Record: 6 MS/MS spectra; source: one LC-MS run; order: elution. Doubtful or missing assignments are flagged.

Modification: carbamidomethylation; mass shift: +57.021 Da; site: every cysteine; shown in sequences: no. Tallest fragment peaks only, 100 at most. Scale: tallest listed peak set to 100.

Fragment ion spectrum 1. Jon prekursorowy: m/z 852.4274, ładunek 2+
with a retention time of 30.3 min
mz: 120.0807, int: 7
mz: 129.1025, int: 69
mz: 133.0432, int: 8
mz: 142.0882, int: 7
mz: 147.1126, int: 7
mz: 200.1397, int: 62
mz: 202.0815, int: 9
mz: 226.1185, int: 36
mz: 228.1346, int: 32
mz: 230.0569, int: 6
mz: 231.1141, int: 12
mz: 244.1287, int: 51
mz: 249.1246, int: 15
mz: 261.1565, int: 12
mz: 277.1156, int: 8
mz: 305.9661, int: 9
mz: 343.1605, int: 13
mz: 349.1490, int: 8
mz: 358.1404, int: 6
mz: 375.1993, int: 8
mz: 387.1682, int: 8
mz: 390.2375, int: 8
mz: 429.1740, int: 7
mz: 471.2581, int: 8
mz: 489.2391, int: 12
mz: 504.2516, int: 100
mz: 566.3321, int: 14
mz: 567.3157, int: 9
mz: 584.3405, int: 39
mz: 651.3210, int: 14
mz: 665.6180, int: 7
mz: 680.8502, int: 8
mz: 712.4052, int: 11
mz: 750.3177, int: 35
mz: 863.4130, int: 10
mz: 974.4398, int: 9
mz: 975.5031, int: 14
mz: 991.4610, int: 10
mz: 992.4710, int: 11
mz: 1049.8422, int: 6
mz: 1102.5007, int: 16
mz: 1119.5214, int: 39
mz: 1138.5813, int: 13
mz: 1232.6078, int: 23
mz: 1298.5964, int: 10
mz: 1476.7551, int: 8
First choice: NIDKIQQICTNNNK picked at isotope +1
How sure: 99%
Peak assignments: y1 (147.11) | y2 (261.16) | y3 (375.20) | y4 (489.24) | y6 (750.32) | y7 (863.41) | y8 (991.46) | y9 (1119.52) | y10 (1232.61) | y11^2 (680.85) | b2 (228.13) | b3 (343.16) | b4 (471.26) | b5 (584.34) | b6 (712.41) | y1-18 (129.10) | y2-17 (244.13) | y8-17 (974.44) | y9-17 (1102.50) | b5-18 (566.33) | b5-17 (567.32) | a2 (200.14) | imm(C(cam)) (133.04) | y8 isotope (992.47)

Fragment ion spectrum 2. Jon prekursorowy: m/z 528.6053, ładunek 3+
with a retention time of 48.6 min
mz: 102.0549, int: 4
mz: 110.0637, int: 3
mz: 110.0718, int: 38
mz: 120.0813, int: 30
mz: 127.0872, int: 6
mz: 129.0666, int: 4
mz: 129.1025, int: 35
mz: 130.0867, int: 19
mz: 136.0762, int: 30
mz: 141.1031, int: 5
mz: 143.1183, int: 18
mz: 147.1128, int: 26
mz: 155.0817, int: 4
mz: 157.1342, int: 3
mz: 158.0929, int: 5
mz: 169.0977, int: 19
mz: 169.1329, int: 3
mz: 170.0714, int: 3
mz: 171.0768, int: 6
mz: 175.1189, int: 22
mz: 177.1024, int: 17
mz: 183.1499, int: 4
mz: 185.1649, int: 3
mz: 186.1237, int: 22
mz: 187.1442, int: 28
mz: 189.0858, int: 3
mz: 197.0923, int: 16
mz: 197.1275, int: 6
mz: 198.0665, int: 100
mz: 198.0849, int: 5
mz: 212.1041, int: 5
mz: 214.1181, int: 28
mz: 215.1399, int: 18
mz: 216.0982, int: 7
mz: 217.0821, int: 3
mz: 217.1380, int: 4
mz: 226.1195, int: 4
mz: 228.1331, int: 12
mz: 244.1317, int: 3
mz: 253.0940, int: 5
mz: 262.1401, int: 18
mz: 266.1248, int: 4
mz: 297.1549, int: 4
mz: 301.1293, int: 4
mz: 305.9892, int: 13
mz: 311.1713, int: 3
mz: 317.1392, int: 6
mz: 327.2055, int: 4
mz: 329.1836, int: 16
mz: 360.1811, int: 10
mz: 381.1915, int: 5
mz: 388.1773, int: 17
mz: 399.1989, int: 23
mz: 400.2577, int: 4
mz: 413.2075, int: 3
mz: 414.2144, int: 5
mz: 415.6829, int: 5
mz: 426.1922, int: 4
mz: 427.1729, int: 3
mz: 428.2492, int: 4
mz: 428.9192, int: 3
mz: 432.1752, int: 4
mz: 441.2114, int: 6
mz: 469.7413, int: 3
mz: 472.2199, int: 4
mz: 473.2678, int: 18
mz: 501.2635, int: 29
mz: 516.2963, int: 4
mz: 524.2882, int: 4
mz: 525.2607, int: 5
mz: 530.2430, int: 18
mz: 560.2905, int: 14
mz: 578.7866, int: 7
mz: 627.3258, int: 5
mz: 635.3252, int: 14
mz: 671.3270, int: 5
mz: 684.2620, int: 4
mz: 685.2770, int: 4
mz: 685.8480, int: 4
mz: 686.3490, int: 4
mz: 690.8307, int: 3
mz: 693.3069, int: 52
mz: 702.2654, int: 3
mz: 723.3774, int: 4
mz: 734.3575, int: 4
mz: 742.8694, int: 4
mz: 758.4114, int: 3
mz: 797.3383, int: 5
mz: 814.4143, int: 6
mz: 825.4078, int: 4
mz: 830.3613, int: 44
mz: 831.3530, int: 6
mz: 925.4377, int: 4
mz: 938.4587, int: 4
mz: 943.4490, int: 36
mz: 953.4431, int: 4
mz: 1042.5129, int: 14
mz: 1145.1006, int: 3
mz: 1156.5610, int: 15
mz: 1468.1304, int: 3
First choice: VNTLNVIHYMHDK
How sure: 99%
Peak assignments: y1 (147.11) | y2 (262.14) | y3 (399.20) | y4 (530.24) | y5 (693.31) | y6 (830.36) | y6^2 (415.68) | y7 (943.45) | y7^2 (472.22) | y8 (1042.51) | y9 (1156.56) | y9^2 (578.79) | y10^2 (635.33) | y11^2 (685.85) | y12^2 (742.87) | b2 (214.12) | b4 (428.25) | y1-18 (129.10) | y1-17 (130.09) | y2-18 (244.13) | y3-18 (381.19) | y7-18 (925.44) | y12-17^2 (734.36) | b2-17 (197.09) | b3-18 (297.15) | b5-18 (524.29) | b5-17 (525.26) | a2 (186.12) | a4 (400.26) | int(TL-28) (187.14) | int(TL-18) (197.13) | int(TL) (215.14) | int(NT) (216.10) | int(LN) (228.13) | int(HD) (253.09) | int(HY) (301.13) | int(NTL-18) (311.17) | int(LNV) (327.21) | int(NTL) (329.18) | int(IHY) (414.21) | imm(H) (110.07) | imm(Y) (136.08) | y11^2 isotope (686.35)

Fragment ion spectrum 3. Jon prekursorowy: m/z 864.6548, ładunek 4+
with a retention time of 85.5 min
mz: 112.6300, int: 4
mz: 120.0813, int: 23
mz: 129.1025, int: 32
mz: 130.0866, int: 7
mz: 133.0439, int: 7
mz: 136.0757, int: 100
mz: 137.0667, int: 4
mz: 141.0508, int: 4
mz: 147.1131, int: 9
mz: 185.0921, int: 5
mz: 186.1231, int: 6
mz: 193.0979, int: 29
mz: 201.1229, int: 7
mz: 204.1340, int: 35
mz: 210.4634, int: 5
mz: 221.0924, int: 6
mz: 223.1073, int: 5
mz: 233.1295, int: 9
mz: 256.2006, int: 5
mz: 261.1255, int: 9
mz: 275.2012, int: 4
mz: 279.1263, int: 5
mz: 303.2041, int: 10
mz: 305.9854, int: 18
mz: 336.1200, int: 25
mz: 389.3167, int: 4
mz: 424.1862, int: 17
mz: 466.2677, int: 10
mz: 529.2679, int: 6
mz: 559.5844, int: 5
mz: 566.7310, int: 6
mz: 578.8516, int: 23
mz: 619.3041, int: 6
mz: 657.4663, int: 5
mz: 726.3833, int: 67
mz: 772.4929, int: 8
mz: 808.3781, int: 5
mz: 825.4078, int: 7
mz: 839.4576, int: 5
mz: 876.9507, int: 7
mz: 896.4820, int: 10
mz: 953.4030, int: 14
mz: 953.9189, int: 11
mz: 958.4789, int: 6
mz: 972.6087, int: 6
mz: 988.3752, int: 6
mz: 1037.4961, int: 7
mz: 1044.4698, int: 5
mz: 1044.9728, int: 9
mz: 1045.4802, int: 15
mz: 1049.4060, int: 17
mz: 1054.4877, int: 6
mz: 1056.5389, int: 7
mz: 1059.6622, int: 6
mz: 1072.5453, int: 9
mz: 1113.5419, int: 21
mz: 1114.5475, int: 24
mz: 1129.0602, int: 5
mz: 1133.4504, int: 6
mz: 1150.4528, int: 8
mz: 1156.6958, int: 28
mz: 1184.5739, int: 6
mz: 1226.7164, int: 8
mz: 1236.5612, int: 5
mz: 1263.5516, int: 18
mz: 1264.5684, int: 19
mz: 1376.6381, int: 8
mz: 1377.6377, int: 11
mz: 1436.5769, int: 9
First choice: REMGDNCSVTILNKGDDISYAGCGLPYYVGK picked at isotope +3
How sure: 60%
Could also be: REMGDNCSVTILN[+0.9840]KGDDISYAGCGLPYYVGK picked at isotope +2 - 25%
Deamidation and a 13C precursor both add about 1 Da.
Peak assignments (first sequence): y1 (147.11) | y2 (204.13) | y3 (303.20) | y4 (466.27) | y6 (726.38) | y7 (839.46) | y8 (896.48) | y9 (1056.54) | y10 (1113.54) | y11 (1184.57) | b9 (1049.41) | b10 (1150.45) | b11 (1263.55) | b12 (1376.64) | y1-18 (129.10) | y1-17 (130.09) | y2-18 (186.12) | b10-17 (1133.45) | b10-18^2 (566.73) | b19-18^2 (1044.47) | b19-17^2 (1044.97) | int(VT) (201.12) | int(PY-28) (233.13) | int(PY) (261.13) | int(PYY) (424.19) | imm(C(cam)) (133.04) | imm(Y) (136.08) | b19-17^2 isotope (1045.48) | y10 isotope (1114.55) | b12 isotope (1377.64)

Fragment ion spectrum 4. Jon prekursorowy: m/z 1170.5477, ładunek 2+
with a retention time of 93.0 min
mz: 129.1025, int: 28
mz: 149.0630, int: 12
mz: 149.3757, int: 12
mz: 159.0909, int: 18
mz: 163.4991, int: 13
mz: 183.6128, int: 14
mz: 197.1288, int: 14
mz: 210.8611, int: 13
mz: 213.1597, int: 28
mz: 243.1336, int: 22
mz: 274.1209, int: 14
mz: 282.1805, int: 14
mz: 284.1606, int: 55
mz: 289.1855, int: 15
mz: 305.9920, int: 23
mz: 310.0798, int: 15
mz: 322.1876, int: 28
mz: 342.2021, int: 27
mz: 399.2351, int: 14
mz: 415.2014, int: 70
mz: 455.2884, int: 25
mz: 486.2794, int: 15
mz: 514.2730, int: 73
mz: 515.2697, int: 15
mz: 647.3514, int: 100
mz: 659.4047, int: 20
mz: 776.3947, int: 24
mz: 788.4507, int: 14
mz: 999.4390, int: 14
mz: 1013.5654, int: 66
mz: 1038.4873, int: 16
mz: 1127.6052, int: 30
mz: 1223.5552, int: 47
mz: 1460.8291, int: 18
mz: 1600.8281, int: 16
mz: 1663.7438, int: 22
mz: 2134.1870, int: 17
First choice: SPVMVVADGM[+15.9949]IGQMMEPVEFR picked at isotope +1
How sure: 90%
Peak assignments: y2 (322.19) | y5 (647.35) | y6 (776.39) | y10 (1223.56) | b3 (284.16) | b4 (415.20) | b5 (514.27) | int(PV) (197.13)

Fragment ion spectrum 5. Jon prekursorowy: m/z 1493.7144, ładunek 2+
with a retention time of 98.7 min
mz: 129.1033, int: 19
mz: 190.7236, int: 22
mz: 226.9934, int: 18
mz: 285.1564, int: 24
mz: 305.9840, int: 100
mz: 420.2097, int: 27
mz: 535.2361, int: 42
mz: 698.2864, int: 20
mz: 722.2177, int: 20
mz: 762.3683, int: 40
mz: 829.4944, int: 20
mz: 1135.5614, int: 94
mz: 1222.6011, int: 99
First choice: GVQISSNNLDSFSDWISPYLNIDGSEK picked at isotope +1
How sure: 60%
Could also be: other - 40%
Peak assignments: y4 (420.21) | y5 (535.24) | y7 (762.37) | y10 (1135.56) | y11 (1222.60) | b3 (285.16) | a2 (129.10)

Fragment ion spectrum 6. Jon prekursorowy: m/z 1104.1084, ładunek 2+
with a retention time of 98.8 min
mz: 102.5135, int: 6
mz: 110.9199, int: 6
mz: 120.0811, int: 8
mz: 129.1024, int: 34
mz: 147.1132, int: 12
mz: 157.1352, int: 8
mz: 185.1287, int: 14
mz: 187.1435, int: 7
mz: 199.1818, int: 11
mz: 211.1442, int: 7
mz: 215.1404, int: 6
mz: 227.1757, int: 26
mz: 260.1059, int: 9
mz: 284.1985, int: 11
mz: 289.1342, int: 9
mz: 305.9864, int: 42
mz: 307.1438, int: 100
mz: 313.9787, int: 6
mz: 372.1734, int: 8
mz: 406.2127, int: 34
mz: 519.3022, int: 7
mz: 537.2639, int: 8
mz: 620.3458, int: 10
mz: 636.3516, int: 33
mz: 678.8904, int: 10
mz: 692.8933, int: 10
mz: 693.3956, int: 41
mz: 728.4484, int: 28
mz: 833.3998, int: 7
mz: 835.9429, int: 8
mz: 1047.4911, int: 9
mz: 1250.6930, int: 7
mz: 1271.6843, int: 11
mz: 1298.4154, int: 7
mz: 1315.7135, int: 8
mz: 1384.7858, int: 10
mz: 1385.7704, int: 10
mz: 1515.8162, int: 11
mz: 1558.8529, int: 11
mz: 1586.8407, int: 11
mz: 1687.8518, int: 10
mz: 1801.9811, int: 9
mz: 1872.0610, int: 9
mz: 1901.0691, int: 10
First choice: LLLMTRPAFGGNIMATIVCK picked at isotope +1
How sure: 90%
Peak assignments: y1 (147.11) | y2 (307.14) | y3 (406.21) | y4 (519.30) | y5 (620.35) | b2 (227.18) | b6 (728.45) | b12 (1271.68) | b12^2 (636.35) | b13 (1384.79) | b13^2 (692.89) | b14 (1515.82) | b15 (1586.84) | y1-18 (129.10) | y2-18 (289.13) | b16-17^2 (835.94) | a2 (199.18) | a15 (1558.85) | int(TI-28) (187.14) | int(TI) (215.14) | int(VC) (260.11) | imm(F) (120.08) | b13^2 isotope (693.40)

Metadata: The sample is from Clostridioides difficile 630. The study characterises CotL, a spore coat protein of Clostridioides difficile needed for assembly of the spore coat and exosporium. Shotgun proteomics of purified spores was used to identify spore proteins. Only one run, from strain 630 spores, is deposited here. Recorded for this sample: strain: 630; material: spores; extract: total spore proteins, urea 8 M. The proteins underwent trypsin digestion. Instrument and fragmentation method: Q Exactive HF, HCD.